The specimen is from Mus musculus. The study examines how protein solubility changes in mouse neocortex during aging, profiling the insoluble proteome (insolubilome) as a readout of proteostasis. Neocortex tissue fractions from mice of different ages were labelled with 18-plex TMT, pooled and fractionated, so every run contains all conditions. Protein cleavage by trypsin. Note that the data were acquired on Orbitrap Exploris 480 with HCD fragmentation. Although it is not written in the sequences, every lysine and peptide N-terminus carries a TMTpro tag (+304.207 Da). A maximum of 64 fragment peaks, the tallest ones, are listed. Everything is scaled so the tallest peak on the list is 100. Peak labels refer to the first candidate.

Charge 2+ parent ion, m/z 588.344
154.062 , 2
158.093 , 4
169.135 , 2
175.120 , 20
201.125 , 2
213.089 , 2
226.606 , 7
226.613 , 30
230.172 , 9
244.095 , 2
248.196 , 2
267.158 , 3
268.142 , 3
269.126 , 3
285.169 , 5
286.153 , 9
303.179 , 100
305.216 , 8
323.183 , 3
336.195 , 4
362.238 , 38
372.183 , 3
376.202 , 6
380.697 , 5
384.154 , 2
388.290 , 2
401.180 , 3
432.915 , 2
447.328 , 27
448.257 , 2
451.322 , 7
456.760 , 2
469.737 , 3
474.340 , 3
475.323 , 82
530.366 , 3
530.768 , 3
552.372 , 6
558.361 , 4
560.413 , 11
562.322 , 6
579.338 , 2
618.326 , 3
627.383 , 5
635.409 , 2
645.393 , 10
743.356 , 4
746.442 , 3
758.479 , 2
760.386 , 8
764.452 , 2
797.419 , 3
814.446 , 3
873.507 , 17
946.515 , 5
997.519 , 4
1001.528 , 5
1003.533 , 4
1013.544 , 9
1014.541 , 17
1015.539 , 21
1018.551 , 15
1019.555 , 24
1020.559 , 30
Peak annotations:
mz,ion
175.120,y1
303.179,y2
618.326,y5
814.446,y7
362.238,b1
558.361,b3
645.393,b4
758.479,b5
873.507,b6
158.093,y1-NH3
285.169,y2-H2O
286.153,y2-NH3
401.180,y3-NH3
797.419,y7-NH3
627.383,b4-H2O
530.366,a3
579.338,prec-H2O^2+
305.216,cleaved tag
Candidate sequences:
#1 GPVSLDQR: 0.98
Formula: C44[13C]7H87N13[15N]2O16
Share of listed intensity explained: 37%
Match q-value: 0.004
Protein match: Ubiquitin-like modifier-activating enzyme ATG7 (Atg7, Q9D906)
Position in protein: 160-167
Protein's organism: Mus musculus
Neutral mass: 1174.673 Da
Residues the ladder does not order: P2-V3